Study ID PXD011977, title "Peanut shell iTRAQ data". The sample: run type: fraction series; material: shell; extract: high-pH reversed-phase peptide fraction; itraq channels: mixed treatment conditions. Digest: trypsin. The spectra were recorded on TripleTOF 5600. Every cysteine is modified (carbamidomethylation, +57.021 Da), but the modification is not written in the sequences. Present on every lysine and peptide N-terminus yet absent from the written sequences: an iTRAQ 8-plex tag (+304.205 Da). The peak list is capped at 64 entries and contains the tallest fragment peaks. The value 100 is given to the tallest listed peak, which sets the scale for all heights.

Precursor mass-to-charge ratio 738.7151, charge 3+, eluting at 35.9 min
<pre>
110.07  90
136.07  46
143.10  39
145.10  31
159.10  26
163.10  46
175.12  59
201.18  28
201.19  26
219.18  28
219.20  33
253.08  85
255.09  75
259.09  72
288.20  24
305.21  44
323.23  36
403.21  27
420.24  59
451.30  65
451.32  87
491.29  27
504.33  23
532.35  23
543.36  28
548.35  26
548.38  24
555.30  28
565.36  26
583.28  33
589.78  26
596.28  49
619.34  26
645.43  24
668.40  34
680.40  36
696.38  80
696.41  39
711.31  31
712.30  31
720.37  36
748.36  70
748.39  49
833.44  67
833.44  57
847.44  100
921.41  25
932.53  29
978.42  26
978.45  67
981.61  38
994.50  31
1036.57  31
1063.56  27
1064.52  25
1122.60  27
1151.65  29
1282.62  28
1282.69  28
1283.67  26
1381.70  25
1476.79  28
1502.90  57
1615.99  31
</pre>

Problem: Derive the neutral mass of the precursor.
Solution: Mass (neutral) 2213.123 Da, computed as (m/z − 1.00728) × 3.

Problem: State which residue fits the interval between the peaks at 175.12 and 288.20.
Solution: The distance between the peaks is 113.08, which fits the residue mass of leucine or isoleucine (L/I), 113.08.

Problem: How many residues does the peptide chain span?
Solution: 17 amino acid residues.

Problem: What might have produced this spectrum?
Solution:
#1 DYIHVMDLADGHIAALR (99%)

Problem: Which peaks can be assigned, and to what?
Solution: imm. H 110.07 | b3 696.38 | y1 175.12 | b1 420.24 | b4 833.44 | imm. Y 136.07 | whole tag 305.21 | a3 668.40 | y10 1036.57 | b5 932.53 | y5 543.36 | a2 555.30 | b6 1063.56 | b7++ 589.78 | y13 1381.70 | y2 288.20

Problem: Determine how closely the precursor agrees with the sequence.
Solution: The computed m/z is 738.7263; the error is therefore -15.1 ppm.

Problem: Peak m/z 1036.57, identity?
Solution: At m/z 1036.57: y10, corresponding to the last 10 residues (LADGHIAALR), charge 1+.

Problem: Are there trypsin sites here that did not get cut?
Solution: No, none.